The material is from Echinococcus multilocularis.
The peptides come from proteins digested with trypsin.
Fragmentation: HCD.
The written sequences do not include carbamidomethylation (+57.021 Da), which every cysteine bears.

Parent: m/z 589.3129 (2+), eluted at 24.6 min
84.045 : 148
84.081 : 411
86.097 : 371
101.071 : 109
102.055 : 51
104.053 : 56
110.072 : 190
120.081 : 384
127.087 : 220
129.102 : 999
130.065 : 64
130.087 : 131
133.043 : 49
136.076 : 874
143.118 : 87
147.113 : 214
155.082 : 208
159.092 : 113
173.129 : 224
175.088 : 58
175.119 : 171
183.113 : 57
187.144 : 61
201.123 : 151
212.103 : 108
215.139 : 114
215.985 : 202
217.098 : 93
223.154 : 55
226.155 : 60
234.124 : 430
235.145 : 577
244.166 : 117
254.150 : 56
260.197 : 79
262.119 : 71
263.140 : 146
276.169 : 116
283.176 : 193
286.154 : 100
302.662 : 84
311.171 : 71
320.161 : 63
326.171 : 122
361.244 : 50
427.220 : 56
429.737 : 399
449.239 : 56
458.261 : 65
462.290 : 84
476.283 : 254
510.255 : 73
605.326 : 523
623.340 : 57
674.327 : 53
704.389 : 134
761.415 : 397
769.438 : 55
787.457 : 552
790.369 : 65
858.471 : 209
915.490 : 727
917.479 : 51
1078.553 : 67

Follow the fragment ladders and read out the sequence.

Precursor m/z = 589.3129, charge = 2+, neutral mass = 1176.611 Da.

y series, C-terminal end first, starting from the mass of water plus a proton (19.018):
y1 175.119: +156.101 = R
y2 276.169: +101.050 = T
y4 476.283: +200.114 = a gap that fits L/I + S, or T + V (order open)
y5 605.326: +129.043 = E
y6 704.389: +99.063 = V
y7 761.415: +57.026 = G
y8 858.471: +97.056 = P
y9 915.490: +57.019 = G
y10 1078.553: +163.063 = Y
End of the y ladder to MH+: 99.07 = V

b series from the N-terminal end, starting value H+ (1.007):
b2 263.140: +262.133 = a gap that fits V + Y (order open)
b3 320.161: +57.021 = G

That gives VYGPGVE[200.114]TR; these steps do not settle the rest.

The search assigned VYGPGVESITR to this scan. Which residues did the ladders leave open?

200.114 Da is SI, whose residues add up to 200.116.
Total: 1176.614 Da calculated, 1176.611 Da from the precursor.

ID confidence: 99%
Peak labels:
136.076  immonium Y
915.490  y9
235.145  a2
605.326  y5
429.737  y8++
761.415  y7
86.097  immonium L/I
476.283  y4
173.129  internal SI-CO
127.087  internal GP-CO
858.471  y8
155.082  internal GP
175.119  y1
201.123  internal SI
84.045  immonium E-H2O
263.140  b2
704.389  y6
276.169  y2
215.139  internal IT
212.103  internal GPG
311.171  internal GPGV
1078.553  y10
320.161  b3
187.144  internal IT-CO
183.113  internal SI-H2O
254.150  internal PGV
449.239  y9-H2O++
102.055  immonium E
Another precursor seems to contribute: NFKPLDTTIK/2 at m/z 588.83, with y1 147.113, y2 260.197, b2 262.119, y3 361.244, y4 462.290, y7 787.457, b8 917.479